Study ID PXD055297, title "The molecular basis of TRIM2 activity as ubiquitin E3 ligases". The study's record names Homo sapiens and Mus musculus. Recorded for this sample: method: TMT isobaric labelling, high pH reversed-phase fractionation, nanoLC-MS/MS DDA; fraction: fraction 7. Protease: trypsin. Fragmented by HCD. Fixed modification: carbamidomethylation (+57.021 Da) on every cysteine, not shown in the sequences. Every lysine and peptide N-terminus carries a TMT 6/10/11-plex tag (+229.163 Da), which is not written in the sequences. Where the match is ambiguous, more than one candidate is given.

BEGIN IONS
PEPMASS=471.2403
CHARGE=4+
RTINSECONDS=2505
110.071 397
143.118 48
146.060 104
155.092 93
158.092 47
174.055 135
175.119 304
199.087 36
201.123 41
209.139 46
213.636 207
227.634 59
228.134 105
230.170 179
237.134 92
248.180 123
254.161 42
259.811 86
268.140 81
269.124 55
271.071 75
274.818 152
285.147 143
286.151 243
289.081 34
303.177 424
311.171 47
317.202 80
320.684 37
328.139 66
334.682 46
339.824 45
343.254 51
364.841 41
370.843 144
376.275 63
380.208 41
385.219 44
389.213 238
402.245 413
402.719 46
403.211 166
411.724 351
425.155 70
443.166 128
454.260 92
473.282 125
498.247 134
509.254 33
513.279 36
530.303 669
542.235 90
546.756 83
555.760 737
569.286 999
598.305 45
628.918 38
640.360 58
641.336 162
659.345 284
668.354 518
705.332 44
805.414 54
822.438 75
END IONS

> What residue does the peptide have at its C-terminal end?
Arginine, written R.

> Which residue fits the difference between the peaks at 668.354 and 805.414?
Between the peaks lies a gap of 137.060, matching histidine (H), for which the residue mass is 137.059.

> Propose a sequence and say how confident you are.
#1 SHDVHW(kyn)DIEGAVQR (prob. 90%)

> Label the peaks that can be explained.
[(569.29, "b3"), (555.76, "b7++"), (530.30, "y5"), (668.35, "b4"), (303.18, "y2"), (402.25, "y3"), (110.07, "imm H"), (175.12, "y1"), (659.35, "y6"), (286.15, "y2-NH3"), (230.17, "intact tag"), (403.21, "b5++"), (641.34, "y6-H2O"), (370.84, "b7+++"), (285.15, "b3++"), (498.25, "b6++"), (443.17, "internal HW(kyn)D"), (473.28, "y4"), (228.13, "internal VQ"), (454.26, "b2"), (237.13, "internal VH"), (542.24, "internal DVHW(kyn)"), (546.76, "b7-H2O++"), (317.20, "b1"), (328.14, "internal HW(kyn)"), (227.63, "b2++"), (640.36, "a4"), (805.41, "b5"), (158.09, "y1-NH3"), (334.68, "b4++"), (209.14, "internal VH-CO"), (385.22, "y3-NH3"), (705.33, "b10++"), (513.28, "y5-NH3")]

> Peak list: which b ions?
b1, b2, b3, b4, b5, b6, b7 and b10.